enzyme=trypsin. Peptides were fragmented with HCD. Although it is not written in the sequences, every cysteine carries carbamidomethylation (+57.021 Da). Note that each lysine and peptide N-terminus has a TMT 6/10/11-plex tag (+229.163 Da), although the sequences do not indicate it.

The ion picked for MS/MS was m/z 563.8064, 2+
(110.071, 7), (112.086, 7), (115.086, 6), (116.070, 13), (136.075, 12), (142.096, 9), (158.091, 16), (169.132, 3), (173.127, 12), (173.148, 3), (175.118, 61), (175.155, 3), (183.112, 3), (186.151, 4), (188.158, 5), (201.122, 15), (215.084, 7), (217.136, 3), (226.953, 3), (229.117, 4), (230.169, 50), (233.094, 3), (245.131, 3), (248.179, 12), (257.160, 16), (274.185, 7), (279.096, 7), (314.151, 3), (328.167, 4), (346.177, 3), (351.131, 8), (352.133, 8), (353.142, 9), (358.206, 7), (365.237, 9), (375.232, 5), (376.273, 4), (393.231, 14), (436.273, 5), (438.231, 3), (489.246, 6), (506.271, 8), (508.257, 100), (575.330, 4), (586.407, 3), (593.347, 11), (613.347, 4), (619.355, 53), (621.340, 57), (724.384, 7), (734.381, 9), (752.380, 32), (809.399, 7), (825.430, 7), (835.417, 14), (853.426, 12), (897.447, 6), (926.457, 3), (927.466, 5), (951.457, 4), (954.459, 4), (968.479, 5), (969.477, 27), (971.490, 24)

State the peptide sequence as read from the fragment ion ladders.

The neutral mass calculated from the precursor m/z 563.8064 and charge 2+ is 1125.598 Da.

y series, read from the C-terminus, starting from water plus a proton (19.018):
y1 175.118: +156.100 = R
y2 274.185: +99.067 = V
y3 375.232: +101.047 = T
y4 506.271: +131.039 = M
y5 619.355: +113.084 = L/I
y6 734.381: +115.026 = D
Mass difference, last y ion to MH+: 392.22 = Y with the terminal +229.16

b series read N-terminus first; origin at a proton (1.007):
b1 393.231: +392.224 = Y with the terminal +229.16
b2 508.257: +115.026 = D
b3 621.340: +113.083 = L/I
b4 752.380: +131.040 = M
b5 853.426: +101.046 = T
Final b -> MH+ less water: 255.17 = perhaps R + V (order unknown)

The peptide comes out as YDIMTVR, calculated mass 1125.606 Da. These steps cannot tell L from I.

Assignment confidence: 0.99
Peak annotations: y1 175.118, y2 274.185, y3 375.232, y4 506.271, y5 619.355, y6 734.381, b1 393.231, b2 508.257, b3 621.340, b4 752.380, b5 853.426, y1-NH3 158.091, y2-NH3 257.160, y3-NH3 358.206, y4-NH3 489.246, b5-H2O 835.417, a1 365.237, a3 593.347, a4 724.384, a5 825.430, internal-TV-CO 173.127, internal-TV-H2O 183.112, internal-TV 201.122, internal-MT-H2O 215.084, internal-IM-CO 217.136, internal-DI 229.117, internal-MT 233.094, internal-IM 245.131, internal-IMT-H2O 328.167, internal-IMT 346.177, imm(R-NH3) 112.086, imm(Y) 136.075, whole tag 230.169